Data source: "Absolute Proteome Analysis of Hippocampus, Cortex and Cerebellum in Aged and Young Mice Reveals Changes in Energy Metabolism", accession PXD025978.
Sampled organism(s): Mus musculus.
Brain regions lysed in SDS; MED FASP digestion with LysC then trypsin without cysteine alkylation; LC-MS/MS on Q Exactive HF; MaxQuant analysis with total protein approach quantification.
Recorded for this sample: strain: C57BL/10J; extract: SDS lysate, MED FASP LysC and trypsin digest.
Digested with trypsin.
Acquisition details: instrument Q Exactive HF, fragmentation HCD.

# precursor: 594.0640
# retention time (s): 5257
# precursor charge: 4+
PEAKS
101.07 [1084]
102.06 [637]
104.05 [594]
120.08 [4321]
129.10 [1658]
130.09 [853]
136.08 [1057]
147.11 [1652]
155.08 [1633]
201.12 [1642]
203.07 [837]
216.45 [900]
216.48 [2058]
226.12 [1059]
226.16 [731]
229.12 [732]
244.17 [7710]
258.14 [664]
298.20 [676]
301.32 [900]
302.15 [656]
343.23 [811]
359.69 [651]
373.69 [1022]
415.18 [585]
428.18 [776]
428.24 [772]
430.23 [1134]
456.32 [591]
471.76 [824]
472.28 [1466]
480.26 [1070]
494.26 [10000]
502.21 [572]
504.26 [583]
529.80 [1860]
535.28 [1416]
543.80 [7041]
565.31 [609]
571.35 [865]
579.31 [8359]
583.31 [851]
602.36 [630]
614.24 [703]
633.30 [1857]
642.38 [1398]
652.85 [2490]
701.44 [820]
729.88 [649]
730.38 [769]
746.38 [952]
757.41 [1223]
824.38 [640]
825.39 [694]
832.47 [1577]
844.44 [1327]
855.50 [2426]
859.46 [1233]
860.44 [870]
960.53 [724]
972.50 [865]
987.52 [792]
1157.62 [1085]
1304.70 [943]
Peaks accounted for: 147.11 [y1 +K], 244.17 [y2 +P], 343.23 [y3 +V], 456.32 [y4 +L], 571.35 [y5 +D], 642.38 [y6 +A], 757.41 [y7 +D], 844.44 [y8 +S], 972.50 [y10 +GA], 535.28 [y11^2 +P], 583.31 [b5], 746.38 [b6 +Y], 373.69 [b6^2], 859.46 [b7 +L], 430.23 [b7^2], 987.52 [b8 +Q], 494.26 [b8^2], 543.80 [b9^2 +V], 1157.62 [b10 +A], 579.31 [b10^2], 1304.70 [b11 +F], 652.85 [b11^2], 729.88 [b13^2 +PG], 129.10 [y1-H2O], 130.09 [y1-NH3], 226.16 [y2-H2O], 428.24 [b4-H2O], 155.08 [int. PG], 201.12 [int. DL-CO], 203.07 [int. SD], 226.12 [int. PGA], 229.12 [int. DL], 302.15 [int. FPG], 415.18 [int. DADL], 428.18 [int. PGASD], 101.07 [Imm-Q], 120.08 [Imm-F], 136.08 [Imm-Y], 730.38 [b13^2 13C]
Hits:
* AARFHYLQVAFPGASDADLVPK [99%]
PTMs: none
Monoisotopic mass: 2372.2277 Da
Precursor error: -0.3 ppm
Matched intensity: 75%
From protein: ArfGAP with dual PH domains 1 (Adap1, E9PY16)
Neutral mass: 2372.227 Da
Order not shown by the fragments: A1-H5